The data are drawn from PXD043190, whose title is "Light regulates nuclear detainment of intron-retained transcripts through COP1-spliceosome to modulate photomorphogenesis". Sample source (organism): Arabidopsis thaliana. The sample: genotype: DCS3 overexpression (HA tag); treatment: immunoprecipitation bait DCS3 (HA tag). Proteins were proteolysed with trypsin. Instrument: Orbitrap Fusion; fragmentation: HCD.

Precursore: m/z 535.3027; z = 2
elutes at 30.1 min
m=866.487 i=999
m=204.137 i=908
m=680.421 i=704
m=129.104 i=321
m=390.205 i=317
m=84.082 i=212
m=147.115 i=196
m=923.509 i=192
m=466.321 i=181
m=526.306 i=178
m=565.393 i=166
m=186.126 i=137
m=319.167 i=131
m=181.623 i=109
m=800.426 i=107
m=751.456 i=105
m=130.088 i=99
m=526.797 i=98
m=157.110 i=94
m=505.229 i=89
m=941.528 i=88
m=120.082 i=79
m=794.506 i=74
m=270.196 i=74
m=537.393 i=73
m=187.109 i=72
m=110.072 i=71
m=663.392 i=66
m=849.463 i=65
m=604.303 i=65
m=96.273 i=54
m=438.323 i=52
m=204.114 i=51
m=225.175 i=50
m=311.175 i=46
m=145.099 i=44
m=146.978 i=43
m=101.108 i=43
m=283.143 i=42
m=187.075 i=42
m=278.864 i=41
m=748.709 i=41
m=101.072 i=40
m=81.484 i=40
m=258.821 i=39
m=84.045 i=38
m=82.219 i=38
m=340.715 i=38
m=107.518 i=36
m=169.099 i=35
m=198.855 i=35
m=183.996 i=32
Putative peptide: RLPVVDADGK, confident
Molecular formula: C46H80N14O15
Monoisotopic mass: 1068.5928 Da
Error: -1.8 ppm
Cleavages seen: 7 of 9
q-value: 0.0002
Stretches of unproven order: R1-L2, P3-V4
Explained peaks: 147.12 y(1) | 204.14 y(2) | 319.17 y(3) | 390.21 y(4) | 505.23 y(5) | 604.30 y(6) | 800.43 y(8) | 270.20 b(2) | 466.32 b(4) | 565.39 b(5) | 680.42 b(6) | 340.72 b(6)²⁺ | 751.46 b(7) | 866.49 b(8) | 923.51 b(9) | 129.10 y(1)-H2O | 130.09 y(1)-NH3 | 186.13 y(2)-H2O | 187.11 y(2)-NH3 | 663.39 b(6)-NH3 | 849.46 b(8)-NH3 | 438.32 a(4) | 537.39 a(5) | 526.31 prec-H2O²⁺ | 526.80 prec-NH3²⁺ | 187.08 int. DA | 84.08 imm. K-NH3 | 101.11 imm. K